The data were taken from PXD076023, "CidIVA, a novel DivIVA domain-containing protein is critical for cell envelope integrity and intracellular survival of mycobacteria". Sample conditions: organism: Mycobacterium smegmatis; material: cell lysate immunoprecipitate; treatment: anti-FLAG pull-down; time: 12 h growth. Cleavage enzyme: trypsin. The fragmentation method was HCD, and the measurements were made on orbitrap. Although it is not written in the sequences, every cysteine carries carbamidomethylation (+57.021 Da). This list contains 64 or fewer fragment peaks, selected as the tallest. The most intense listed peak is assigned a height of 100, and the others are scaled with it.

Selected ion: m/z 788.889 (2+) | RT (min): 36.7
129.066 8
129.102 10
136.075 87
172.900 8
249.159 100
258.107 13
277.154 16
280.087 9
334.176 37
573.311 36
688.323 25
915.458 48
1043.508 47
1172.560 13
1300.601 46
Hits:
  YIGAEQGGIDAQQAR (0.90)
PTMs: none | Share of listed intensity explained: 90% | Cleavages seen: 6 of 14 | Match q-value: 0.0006
Ions assigned: a(2) at 249.159, imm Y at 136.075, y(9) at 915.458, y(10) at 1043.508, y(13) at 1300.601, b(3) at 334.176, y(5) at 573.311, b(2) at 277.154, internal EQ at 258.107, y(11) at 1172.560, internal GA at 129.066